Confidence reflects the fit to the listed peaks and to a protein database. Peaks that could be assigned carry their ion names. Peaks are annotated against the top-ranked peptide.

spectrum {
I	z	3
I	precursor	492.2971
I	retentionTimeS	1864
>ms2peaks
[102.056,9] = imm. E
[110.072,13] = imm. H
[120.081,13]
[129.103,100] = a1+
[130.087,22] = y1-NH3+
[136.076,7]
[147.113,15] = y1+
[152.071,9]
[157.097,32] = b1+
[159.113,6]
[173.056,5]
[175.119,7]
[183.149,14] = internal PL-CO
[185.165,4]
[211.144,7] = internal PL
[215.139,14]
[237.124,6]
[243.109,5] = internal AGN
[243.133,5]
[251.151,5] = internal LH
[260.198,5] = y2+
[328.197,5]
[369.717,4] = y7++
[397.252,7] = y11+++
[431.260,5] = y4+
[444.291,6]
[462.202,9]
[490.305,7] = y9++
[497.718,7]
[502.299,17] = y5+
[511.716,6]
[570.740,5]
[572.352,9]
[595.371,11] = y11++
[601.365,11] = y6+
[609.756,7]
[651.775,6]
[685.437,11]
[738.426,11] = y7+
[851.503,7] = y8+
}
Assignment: [Carbamyl]-LEPLKLHVAGNLK (0.99)
Mods: carbamylation on the N-terminus | Molecular formula: C67H115N19O18 | Calculated monoisotopic mass: 1473.8667 Da | Precursor mass error: +1.8 ppm | Explained intensity: 68% | Bonds covered: 10 of 12 | Measured neutral mass: 1473.869 Da | Order not fixed by the main ion series: P3-L4, G10-N11

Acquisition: Biological source: Homo sapiens. Sample details: material: lung tissue; clinical group: adjacent non-tumor lung; method: label-free LC-MS/MS, Q Exactive, basic reversed-phase fractionation; fraction: bRPLC fraction 08. Protease used: trypsin. Peptide fragmentation: HCD.